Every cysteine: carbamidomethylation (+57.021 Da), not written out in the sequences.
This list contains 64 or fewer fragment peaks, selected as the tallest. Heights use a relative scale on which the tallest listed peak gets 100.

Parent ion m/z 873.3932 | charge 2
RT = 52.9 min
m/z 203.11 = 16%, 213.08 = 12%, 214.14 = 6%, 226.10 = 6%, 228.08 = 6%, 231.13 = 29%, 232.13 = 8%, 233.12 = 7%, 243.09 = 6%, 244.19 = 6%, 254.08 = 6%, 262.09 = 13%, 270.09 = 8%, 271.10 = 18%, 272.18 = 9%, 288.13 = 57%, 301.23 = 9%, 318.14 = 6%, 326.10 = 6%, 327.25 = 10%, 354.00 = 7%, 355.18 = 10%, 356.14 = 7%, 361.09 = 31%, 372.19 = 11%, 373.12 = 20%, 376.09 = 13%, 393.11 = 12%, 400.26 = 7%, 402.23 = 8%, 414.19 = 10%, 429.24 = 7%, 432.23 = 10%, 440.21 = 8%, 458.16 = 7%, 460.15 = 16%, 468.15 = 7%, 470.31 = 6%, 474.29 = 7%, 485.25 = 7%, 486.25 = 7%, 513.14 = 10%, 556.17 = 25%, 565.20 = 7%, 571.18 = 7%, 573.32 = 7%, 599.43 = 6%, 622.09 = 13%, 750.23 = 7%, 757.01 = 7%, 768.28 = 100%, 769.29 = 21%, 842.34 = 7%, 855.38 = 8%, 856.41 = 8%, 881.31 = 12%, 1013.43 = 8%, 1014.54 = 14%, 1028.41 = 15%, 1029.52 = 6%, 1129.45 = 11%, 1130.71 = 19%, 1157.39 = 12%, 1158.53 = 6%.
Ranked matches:
* TEGIGMEFIPDYMDK [very high, 99%]
Modified residues: none | Matched intensity: 51% | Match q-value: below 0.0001 | Precursor neutral mass: 1744.772 Da | Order not shown by the fragments: T1-E2, I4-G5, P10-D11, D14-K15
Annotated peaks: y2 = 262.09, y3 = 393.11, y4 = 556.17, y6 = 768.28, y7 = 881.31, y8 = 1028.41, y9 = 1157.39, b2 = 231.13, b3 = 288.13, b5 = 458.16, y2-H2O = 244.19, y3-NH3 = 376.09, y6-H2O = 750.23, b2-H2O = 213.08, b3-H2O = 270.09, b5-H2O = 440.21, b6-H2O = 571.18, a2 = 203.11, a4 = 373.12, y6 isotope = 769.29, y8 isotope = 1029.52, y9 isotope = 1158.53

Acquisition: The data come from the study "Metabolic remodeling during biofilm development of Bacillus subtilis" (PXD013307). The sample comes from Bacillus subtilis subsp. subtilis NCIB 3610 = ATCC 6051 = DSM 10. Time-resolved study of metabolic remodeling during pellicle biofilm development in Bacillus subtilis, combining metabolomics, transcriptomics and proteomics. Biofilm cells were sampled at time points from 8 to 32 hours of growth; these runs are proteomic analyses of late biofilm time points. Sample conditions: strain: NCIB 3610; material: pellicle biofilm cells; time: 32 h. Digest: trypsin. Precursor fragmentation: HCD. Fragment masses are of low resolution, good to about 0.5 m/z.